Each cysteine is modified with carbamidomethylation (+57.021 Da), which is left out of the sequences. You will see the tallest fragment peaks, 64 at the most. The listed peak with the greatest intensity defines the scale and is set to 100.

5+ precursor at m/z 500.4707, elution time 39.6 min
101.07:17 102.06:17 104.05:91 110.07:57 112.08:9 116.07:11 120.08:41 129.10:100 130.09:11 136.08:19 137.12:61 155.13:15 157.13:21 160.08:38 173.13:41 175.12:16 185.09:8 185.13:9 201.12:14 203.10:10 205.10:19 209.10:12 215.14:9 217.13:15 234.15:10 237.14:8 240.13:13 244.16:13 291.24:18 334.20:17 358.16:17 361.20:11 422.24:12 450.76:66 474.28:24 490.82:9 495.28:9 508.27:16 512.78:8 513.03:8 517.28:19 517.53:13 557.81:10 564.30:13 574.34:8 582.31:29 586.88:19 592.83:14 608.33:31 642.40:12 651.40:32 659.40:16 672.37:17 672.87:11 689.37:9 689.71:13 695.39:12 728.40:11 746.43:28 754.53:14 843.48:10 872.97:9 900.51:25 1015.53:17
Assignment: MTTVHAITATQKTVDGPSGKLWR
Estimated confidence: near certain, 99%
Mods: none; Calculated monoisotopic mass: 2497.3111 Da; Error: +2.4 ppm; Bond coverage: 13 of 22; Protein match: Glyceraldehyde-3-phosphate dehydrogenase (GAPDH, P04406); Organism: Homo sapiens; Measured neutral mass: 2497.317 Da; Residues whose order the peaks leave open: M1-V4, H5-I7, T8-Q11, G19-K20
Ion assignments:
  101.07 immonium Q
  104.05 immonium M
  110.07 immonium H
  175.12 y1
  205.10 a2
  361.20 y2
  422.24 y7++
  450.76 y8++
  474.28 y3
  495.28 b14+++
  508.27 y9++
  557.81 y10++
  582.31 y16+++
  608.33 y11++
  659.40 y5
  672.37 y12++
  689.37 y19+++
  689.71 y19+++ isotope
  746.43 y6
  843.48 y7
  872.97 y16++
  900.51 y8
  1015.53 y9

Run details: Derived from Homo sapiens. The peptide ions were fragmented by HCD.